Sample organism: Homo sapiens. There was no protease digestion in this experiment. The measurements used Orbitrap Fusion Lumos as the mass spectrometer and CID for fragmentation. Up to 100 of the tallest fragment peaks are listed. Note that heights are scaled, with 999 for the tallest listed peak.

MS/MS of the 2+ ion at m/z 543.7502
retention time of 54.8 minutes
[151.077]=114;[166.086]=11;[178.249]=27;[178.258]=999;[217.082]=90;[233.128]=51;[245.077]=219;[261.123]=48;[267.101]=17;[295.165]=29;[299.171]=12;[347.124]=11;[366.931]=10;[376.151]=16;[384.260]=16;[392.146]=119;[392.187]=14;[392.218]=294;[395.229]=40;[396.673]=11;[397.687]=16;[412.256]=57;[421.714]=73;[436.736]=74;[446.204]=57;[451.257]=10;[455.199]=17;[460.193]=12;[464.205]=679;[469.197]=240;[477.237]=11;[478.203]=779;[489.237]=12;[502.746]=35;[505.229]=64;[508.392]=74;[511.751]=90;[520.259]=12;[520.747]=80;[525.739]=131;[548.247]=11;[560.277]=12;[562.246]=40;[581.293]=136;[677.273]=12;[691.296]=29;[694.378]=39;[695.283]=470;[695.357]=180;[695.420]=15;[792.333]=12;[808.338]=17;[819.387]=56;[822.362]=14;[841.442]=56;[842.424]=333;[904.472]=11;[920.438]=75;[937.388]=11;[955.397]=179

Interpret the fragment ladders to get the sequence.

A neutral mass of 1085.486 Da follows from the precursor at m/z 543.7502 with charge 2+.

y ladder as read from the C-terminus, with water plus a proton (19.018) as the base:
y2 295.165: +276.147 = tentatively L/I + Y, order unknown
y3 392.218: +97.053 = P
y5 695.357: +303.139 = tentatively M(+15.99) + R, order unknown
y6 842.424: +147.067 = F
Whole peptide (MH+) minus the last y ion: 244.07 = tentatively D + E, or M(+15.99) + P, order unknown

Take a proton (1.007) as the start and read the b series from the N-terminus:
b2 245.077: +244.070 = tentatively D + E, or M(+15.99) + P, order unknown
b3 392.146: +147.069 = F
b4 548.247: +156.101 = R
b5 695.283: +147.036 = M(+15.99)
b6 792.333: +97.050 = P
b7 955.397: +163.064 = Y
Between the last b ion and the whole peptide (MH+ - H2O): 113.09 = L/I

Combined: [gap 244.070]FRM(ox)PYL. These steps give only the mass of each gap. L = Leu or Ile.

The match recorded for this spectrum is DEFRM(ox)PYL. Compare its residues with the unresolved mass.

244.070 Da is DE, whose residues add up to 244.070.
The peptide's calculated mass is 1085.485 Da.

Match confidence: 0.99
Labelled peaks:
478.203: b7++
695.283: b5
842.424: y6
392.218: y3
469.197: b7-H2O++
245.077: b2
695.357: y5
955.397: b7
392.146: b3
511.751: prec-CH4SO++
217.082: a2
421.714: y6++
233.128: int PY-CO
261.123: int PY
295.165: y2
792.333: b6
677.273: b5-H2O
477.237: y7-H2O++
937.388: b7-H2O
396.673: b6++
548.247: b4